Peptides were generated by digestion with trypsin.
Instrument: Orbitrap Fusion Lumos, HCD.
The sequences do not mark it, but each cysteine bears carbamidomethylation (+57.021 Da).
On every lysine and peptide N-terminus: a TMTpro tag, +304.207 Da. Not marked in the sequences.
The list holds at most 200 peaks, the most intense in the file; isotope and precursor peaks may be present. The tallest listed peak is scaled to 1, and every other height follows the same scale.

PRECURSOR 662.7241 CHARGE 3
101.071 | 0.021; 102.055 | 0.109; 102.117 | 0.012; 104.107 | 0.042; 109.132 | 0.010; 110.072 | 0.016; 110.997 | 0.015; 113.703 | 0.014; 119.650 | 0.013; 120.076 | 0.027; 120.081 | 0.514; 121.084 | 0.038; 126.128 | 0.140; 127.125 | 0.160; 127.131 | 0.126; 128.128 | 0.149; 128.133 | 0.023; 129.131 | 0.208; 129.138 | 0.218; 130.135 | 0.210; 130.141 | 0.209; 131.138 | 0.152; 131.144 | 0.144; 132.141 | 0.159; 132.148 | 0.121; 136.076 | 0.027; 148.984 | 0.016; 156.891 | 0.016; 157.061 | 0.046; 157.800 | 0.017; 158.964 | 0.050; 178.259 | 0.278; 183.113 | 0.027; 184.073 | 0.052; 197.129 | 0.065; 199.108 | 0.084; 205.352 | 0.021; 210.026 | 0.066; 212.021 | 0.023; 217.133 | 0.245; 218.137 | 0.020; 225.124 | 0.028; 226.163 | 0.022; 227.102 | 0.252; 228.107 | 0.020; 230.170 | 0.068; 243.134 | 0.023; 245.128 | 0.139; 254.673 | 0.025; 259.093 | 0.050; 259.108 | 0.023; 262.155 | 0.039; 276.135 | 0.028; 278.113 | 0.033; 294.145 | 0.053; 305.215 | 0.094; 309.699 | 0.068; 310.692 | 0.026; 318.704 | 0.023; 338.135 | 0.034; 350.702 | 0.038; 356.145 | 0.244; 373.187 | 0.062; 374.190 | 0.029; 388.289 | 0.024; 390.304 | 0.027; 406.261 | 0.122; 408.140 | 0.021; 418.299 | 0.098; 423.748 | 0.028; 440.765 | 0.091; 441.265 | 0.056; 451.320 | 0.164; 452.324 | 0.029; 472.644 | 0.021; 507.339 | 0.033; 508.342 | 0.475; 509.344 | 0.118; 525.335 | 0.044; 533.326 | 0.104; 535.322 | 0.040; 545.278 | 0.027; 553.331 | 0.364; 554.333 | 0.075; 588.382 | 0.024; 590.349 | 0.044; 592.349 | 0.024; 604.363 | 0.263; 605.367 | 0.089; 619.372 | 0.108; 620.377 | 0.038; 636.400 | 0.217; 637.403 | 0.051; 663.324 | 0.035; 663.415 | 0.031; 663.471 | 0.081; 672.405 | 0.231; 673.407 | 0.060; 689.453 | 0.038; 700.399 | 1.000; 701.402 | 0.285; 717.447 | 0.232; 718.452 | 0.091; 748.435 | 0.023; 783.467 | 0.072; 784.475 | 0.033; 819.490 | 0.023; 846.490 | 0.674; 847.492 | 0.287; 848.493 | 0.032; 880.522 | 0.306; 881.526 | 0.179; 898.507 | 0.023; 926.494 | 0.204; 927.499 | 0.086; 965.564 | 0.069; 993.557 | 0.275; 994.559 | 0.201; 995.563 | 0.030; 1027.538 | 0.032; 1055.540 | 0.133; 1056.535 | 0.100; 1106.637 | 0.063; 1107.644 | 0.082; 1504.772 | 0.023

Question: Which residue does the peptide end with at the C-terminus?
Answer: K (lysine).

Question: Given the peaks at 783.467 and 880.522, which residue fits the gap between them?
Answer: A gap of 97.055 fits proline (P), residue mass 97.053.

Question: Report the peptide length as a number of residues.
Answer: 12 residues long.

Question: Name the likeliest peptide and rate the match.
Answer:
1) IDALEFLPFQGK	99%

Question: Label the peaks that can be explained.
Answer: 101.071 (immonium Q); 102.055 (immonium E); 120.081 (immonium F); 121.084 (immonium F iso1); 126.128 (tag reporter); 127.125 (tag reporter); 127.131 (tag reporter); 128.128 (tag reporter); 128.133 (tag reporter); 129.131 (tag reporter); 129.138 (tag reporter); 130.135 (tag reporter); 130.141 (tag reporter); 131.138 (tag reporter); 131.144 (tag reporter); 132.141 (tag reporter); 132.148 (tag reporter); 217.133 (int. PF-CO); 218.137 (int. PF-CO iso1); 225.124 (int. LE-H2O); 226.163 (y1++); 243.134 (int. LE); 245.128 (int. PF); 254.673 (y2++); 276.135 (int. FQ); 305.215 (intact tag); 318.704 (y3++); 373.187 (int. PFQ); 374.190 (int. PFQ iso1); 390.304 (a1); 418.299 (b1); 440.765 (y5++); 441.265 (y5++ iso1); 451.320 (y1); 452.324 (y1 iso1); 508.342 (y2); 509.344 (y2 iso1); 533.326 (b2); 604.363 (b3); 605.367 (b3 iso1); 619.372 (y3-NH3); 620.377 (y3-NH3 iso1); 636.400 (y3); 637.403 (y3 iso1); 689.453 (a4); 717.447 (b4); 718.452 (b4 iso1); 783.467 (y4); 784.475 (y4 iso1); 846.490 (b5); 847.492 (b5 iso1); 848.493 (b5 iso2); 880.522 (y5); 881.526 (y5 iso1); 965.564 (a6); 993.557 (b6); 994.559 (b6 iso1); 995.563 (b6 iso2); 1106.637 (b7); 1107.644 (b7 iso1)